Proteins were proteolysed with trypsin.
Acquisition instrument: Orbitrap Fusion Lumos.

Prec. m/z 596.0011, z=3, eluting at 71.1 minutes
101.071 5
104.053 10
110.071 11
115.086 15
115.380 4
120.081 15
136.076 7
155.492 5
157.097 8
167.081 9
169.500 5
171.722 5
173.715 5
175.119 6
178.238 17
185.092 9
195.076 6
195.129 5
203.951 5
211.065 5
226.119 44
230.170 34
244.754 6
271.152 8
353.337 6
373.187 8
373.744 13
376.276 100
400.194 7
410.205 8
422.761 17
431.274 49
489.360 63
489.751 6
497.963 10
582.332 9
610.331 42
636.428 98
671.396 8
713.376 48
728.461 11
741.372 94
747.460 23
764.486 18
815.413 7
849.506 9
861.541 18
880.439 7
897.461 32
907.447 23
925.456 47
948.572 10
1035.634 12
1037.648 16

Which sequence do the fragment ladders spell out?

The 3+ precursor at m/z 596.0011 corresponds to a neutral mass of 1784.981 Da.

y ions read from the C-terminal end; the starting point is water plus a proton (19.018):
y1 376.276: +357.258 = K(+229.16)
y2 489.360: +113.084 = L/I
y3 636.428: +147.068 = F
y4 764.486: +128.058 = Q
y5 861.541: +97.055 = P
y6 948.572: +87.031 = S
Intact peptide (MH+) less the final y ion: 837.42 = an unread stretch

The b series is read from the N-terminus and starts from a proton (1.007):
b2 271.152: +270.145 = a gap that could be N + R
b3 400.194: +129.042 = E
b5 610.331: +210.137 = a gap that could be L/I + P
b6 741.372: +131.041 = M
b8 925.456: +184.084 = a gap that could be P + S

From b 741.372, y 948.572 and the neutral mass: 97.05 = P

Partial sequence: [gap 270.145]E[gap 210.137]MPSPQFLK[TMT6plex]. Mass does not tell L from I, so L stands for either.

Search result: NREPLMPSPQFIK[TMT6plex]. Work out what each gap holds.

270.145: NR, 270.144 by calculation
210.137: PL, 210.137 by calculation
Its calculated mass is 1784.981 Da, and the precursor gives 1784.981.

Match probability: 0.99
What each peak is:
y1 376.276
y2 489.360
y3 636.428
y4 764.486
y5 861.541
y5(2+) 431.274
y6 948.572
b2 271.152
b3 400.194
b5 610.331
b6 741.372
b8 925.456
y4-NH3 747.460
y5-NH3(2+) 422.761
b8-H2O 907.447
a5 582.332
a6 713.376
a8 897.461
internal PS-CO 157.097
internal PS-H2O 167.081
internal PS 185.092
internal PQ 226.119
internal PQF 373.187
internal PSPQ 410.205
imm(Q) 101.071
imm(M) 104.053
imm(F) 120.081
whole tag 230.170